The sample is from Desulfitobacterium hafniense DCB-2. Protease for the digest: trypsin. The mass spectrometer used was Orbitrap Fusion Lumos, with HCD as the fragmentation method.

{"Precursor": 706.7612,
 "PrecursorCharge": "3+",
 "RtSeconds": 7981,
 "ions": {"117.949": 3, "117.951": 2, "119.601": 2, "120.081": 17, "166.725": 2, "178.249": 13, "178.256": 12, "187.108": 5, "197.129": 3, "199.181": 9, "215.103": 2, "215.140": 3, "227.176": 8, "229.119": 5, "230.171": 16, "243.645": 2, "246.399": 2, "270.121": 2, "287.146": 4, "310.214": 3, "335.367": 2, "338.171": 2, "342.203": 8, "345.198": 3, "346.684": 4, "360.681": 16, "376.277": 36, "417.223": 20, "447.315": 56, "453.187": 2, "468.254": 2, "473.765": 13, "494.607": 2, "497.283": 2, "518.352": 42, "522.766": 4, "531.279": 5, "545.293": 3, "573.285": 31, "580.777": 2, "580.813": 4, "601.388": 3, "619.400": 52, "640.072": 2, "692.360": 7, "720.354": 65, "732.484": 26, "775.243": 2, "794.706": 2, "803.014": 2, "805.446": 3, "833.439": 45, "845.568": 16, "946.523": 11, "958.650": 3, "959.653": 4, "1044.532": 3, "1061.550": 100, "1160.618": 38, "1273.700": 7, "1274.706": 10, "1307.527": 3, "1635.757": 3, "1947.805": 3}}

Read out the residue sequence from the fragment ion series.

Precursor m/z = 706.7612, charge = 3+, neutral mass = 2117.262 Da.

y series, C-terminal end first, starting from the mass of water plus a proton (19.018):
y1 376.277: +357.259 = K(+229.16)
y2 447.315: +71.038 = A
y3 518.352: +71.037 = A
y4 619.400: +101.048 = T
y5 732.484: +113.084 = L/I
y6 845.568: +113.084 = L/I
y7 958.650: +113.082 = L/I
Last y ion to MH+: 1159.62 = an unread stretch

b ladder (N-terminus first), start = proton (1.007):
b1 345.198: +344.191 = D with the terminal +229.16
b3 573.285: +228.087 = a gap that fits M + P, or N + N (order open)
b4 720.354: +147.069 = F
b5 833.439: +113.085 = L/I
b6 946.523: +113.084 = L/I
b7 1061.550: +115.027 = D
b8 1160.618: +99.068 = V
b9 1273.700: +113.082 = L/I

Together the steps give (tmt)-D(228.087 Da)FLLDVLLLTAAK(tmt), with each open stretch written as its mass. L = Leu or Ile.

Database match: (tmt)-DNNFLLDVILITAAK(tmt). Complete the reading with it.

- NN: calculated 228.086, observed 228.087
The whole peptide comes to 2117.250 Da, against 2117.262 measured.

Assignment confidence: almost certain, 99%
Assigned peaks: 376.277 y1, 447.315 y2, 518.352 y3, 619.400 y4, 732.484 y5, 845.568 y6, 958.650 y7, 345.198 b1, 573.285 b3, 720.354 b4, 833.439 b5, 946.523 b6, 1061.550 b7, 1160.618 b8, 1273.700 b9, 601.388 y4-H2O, 1044.532 b7-NH3, 545.293 a3, 692.360 a4, 805.446 a5, 187.108 int. DV-CO, 197.129 int. IT-H2O, 199.181 int. LL-CO, 215.103 int. DV, 215.140 int. IT, 227.176 int. LL, 229.119 int. LD, 342.203 int. LLD, 120.081 Imm-F, 230.171 cleaved tag, 1274.706 b9 iso1